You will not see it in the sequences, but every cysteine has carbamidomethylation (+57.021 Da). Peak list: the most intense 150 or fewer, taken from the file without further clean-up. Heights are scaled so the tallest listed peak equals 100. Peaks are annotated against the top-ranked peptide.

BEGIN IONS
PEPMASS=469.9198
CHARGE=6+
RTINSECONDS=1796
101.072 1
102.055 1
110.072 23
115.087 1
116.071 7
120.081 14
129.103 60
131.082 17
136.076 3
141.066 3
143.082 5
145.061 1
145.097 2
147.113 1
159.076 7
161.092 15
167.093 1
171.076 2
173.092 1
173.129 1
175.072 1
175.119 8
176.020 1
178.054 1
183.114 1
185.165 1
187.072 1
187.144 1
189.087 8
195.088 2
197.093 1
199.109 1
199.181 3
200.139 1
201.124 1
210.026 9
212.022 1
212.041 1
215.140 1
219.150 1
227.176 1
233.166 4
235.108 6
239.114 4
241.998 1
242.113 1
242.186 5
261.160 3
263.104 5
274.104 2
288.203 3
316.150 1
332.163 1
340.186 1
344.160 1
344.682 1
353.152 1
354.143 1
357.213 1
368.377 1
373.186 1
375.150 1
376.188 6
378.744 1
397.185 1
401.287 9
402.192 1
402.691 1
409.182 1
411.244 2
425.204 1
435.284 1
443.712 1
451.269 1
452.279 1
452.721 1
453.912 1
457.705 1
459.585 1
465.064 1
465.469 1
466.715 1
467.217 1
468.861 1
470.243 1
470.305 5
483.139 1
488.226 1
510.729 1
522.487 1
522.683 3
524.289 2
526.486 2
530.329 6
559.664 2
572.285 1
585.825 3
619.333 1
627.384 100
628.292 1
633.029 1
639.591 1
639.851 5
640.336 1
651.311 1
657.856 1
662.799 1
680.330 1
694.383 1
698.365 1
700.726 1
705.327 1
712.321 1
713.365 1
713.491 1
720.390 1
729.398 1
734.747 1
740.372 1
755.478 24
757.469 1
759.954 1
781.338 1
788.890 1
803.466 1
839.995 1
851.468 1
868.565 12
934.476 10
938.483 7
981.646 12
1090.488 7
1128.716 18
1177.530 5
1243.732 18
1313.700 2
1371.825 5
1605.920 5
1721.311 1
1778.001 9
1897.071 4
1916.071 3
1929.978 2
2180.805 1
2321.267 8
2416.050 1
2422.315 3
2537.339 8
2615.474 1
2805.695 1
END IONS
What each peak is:
175.119  y1
288.203  y2
401.287  y3
530.329  y4
627.384  y5
755.478  y6
868.565  y7
981.646  y8
1128.716  y9
1243.732  y10
1371.825  y11
759.954  y12^2+
803.466  y13^2+
559.664  y14^3+
734.747  y19^3+
1313.700  y23^2+
189.087  b2
375.150  b4
1897.071  y16-H2O
2321.267  y20-H2O
2422.315  y21-H2O
2537.339  y22-H2O
171.076  b2-H2O
242.113  b3-H2O
161.092  a2
131.082  int SA-CO
141.066  int SA-H2O
145.097  int TA-CO
159.076  int SA
173.092  int TA
173.129  int TV-CO
183.114  int TV-H2O
187.072  int AD
199.181  int LL-CO
201.124  int TV
227.176  int LL
233.166  int FL-CO
235.108  int SF
239.114  int TH
242.186  int LK
261.160  int FL
263.104  int DF
274.104  int SAD
340.186  int PEL
354.143  int DTH
376.188  int DFL
397.185  int HTAS
102.055  imm(E)
110.072  imm(H)
120.081  imm(F)
Assignment: TSADTHSTVHTASFKDFLLKPELLR (prob. 0.99)
Mods: none | Mass error: +1.4 ppm | Cleavages seen: 17 of 24 | Protein: RNA helicase (ACA1_349660, L8GJC9) | Position in protein: 37-61 | Organism: Acanthamoeba castellanii | Precursor neutral mass: 2813.475 Da

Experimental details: Material from Acanthamoeba castellanii str. Neff was analysed. Conditions of this sample: strain: Neff; material: purified mature cyst walls. Digestion protease: trypsin.